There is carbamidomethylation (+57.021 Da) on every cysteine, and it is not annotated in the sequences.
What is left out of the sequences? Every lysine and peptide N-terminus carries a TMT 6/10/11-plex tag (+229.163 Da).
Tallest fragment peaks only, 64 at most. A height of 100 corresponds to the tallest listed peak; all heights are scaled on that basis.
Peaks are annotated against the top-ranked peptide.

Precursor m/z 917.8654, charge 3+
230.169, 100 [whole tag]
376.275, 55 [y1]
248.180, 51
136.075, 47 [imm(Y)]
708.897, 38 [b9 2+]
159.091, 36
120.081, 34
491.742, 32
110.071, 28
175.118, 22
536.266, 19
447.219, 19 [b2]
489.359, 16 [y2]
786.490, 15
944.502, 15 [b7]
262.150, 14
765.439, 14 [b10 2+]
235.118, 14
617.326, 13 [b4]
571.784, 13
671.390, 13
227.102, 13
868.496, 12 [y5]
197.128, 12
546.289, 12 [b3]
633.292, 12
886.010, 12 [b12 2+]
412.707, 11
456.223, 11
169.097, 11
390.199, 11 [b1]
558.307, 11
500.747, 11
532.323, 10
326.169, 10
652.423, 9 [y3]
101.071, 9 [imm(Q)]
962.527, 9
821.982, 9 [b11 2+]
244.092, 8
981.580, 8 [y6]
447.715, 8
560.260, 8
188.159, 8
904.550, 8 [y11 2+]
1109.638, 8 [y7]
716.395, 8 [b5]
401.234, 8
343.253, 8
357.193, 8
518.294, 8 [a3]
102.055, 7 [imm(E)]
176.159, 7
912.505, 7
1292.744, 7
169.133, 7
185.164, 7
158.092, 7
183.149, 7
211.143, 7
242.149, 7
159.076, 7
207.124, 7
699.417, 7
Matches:
1) CGVAVLDKDIIQLSEYLK, firm
Modifications: only the fixed ones; Backbone bonds with an ion: 14 of 17; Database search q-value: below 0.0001; From protein: TRAF3-interacting JNK-activating modulator (Traf3ip3, Q8C0G2); Residues: 186-203; Protein's organism: Mus musculus; Precursor neutral mass: 2750.574 Da

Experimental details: The sample was taken from Mus musculus. Conditions of this sample: material: CD4+ T cell blasts; extract: streptavidin affinity purification; mixed: p110δ-AviTag vs control pull-down, unstimulated vs TCR-stimulated. Cleaved with trypsin. Spectra were recorded on Q Exactive Plus using HCD fragmentation.